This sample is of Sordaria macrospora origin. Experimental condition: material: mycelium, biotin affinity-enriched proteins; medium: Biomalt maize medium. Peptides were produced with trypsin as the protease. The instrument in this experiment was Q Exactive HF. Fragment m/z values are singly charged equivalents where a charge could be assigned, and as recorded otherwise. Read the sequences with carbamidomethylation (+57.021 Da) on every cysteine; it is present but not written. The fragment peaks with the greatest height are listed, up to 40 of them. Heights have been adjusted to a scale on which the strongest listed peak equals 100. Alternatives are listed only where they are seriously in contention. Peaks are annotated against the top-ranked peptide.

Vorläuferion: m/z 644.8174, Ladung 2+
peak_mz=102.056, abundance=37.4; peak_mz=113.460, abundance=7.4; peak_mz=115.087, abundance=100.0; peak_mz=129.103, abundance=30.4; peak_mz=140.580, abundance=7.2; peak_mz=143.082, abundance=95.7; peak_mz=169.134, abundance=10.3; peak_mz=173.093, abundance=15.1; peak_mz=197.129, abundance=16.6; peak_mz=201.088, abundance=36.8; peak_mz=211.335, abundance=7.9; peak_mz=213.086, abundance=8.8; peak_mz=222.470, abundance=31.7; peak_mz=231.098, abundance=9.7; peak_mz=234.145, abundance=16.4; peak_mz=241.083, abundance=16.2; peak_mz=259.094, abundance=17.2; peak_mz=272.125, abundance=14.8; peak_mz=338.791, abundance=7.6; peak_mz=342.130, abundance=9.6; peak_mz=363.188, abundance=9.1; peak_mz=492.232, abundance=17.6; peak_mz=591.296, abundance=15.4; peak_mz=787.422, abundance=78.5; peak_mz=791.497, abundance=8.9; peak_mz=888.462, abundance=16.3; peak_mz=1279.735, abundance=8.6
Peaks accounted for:
m/z 234.145: y2 +SK
m/z 363.188: y3 +E
m/z 492.232: y4 +E
m/z 591.296: y5 +V
m/z 787.422: y7 +PV
m/z 888.462: y8 +T
m/z 143.082: b2 +AA
m/z 272.125: b3 +E
m/z 129.103: y1-H2O
m/z 115.087: a2
m/z 169.134: PV-CO internal
m/z 173.093: AE-CO internal
m/z 197.129: PV internal
m/z 201.088: AE internal
m/z 213.086: ET-H2O internal
m/z 231.098: ET internal
m/z 241.083: EE-H2O internal
m/z 259.094: EE internal
m/z 102.056: imm. E
Top hit: AAEETPVVEESK
Match probability: 99%
Lower-ranked matches: none
Mods: none | Elemental formula: C54H89N13O23 | Calculated mass: 1287.6194 Da | Precursor error: +0.6 ppm | Cleavages seen: 8 of 11 | Protein's organism: Sordaria macrospora | Neutral mass: 1287.620 Da | Order not fixed by the main ion series: P6-V7, S11-K12